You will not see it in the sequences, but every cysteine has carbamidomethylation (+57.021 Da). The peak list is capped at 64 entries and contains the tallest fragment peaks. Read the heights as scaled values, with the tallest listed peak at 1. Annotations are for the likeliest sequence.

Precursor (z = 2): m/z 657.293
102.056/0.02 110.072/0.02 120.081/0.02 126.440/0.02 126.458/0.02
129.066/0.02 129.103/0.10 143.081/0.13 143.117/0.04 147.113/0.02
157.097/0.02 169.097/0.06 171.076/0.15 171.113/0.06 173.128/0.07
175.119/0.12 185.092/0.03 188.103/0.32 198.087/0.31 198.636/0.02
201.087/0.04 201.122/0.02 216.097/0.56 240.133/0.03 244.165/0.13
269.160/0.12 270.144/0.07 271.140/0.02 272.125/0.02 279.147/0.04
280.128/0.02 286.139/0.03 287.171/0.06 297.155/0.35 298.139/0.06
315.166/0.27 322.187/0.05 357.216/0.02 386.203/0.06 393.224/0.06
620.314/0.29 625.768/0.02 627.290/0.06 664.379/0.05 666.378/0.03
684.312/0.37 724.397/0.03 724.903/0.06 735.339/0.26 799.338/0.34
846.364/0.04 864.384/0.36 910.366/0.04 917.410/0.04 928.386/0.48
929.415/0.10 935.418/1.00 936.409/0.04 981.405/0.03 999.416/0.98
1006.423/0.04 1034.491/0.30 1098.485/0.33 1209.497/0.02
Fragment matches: y1 at 175.119, y2 at 322.187, y3 at 393.224, y5 at 627.290, y6 at 684.312, y7 at 799.338, y8 at 928.386, y9 at 999.416, y10 at 1098.485, b2 at 216.097, b3 at 315.166, b4 at 386.203, y6-64 at 620.314, y7-64 at 735.339, y8-64 at 864.384, y8-18 at 910.366, y9-64 at 935.418, y9-18 at 981.405, y10-64 at 1034.491, b2-18 at 198.087, b3-18 at 297.155, b3-17 at 298.139, a2 at 188.103, a3 at 287.171, internal-VA-28 at 143.117, internal-VA at 171.113, internal-TV-28 at 173.128, internal-AE at 201.087, internal-TV at 201.122, imm. E at 102.056, imm. F at 120.081
Match: NTVAEDGSM[+15.9949]AFR [confident]
Modifications: oxidation on M9
Formula: C53H84N16O21S
Backbone bonds with an ion: 9 of 11
Protein match: ATP-dependent bile acid permease (SMACR_03122, A0A8S8ZWK8)
Location: 712-723
Observed mass: 1312.571 Da

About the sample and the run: The biological material was derived from Sordaria macrospora. Sample conditions: strain: R19027 (wild type); genotype: wild type; genome: PRJNA391581; material: mycelium; time: 7 days; medium: BMM liquid medium; method: trypsin digestion, pH 8. Cleavage enzyme: trypsin.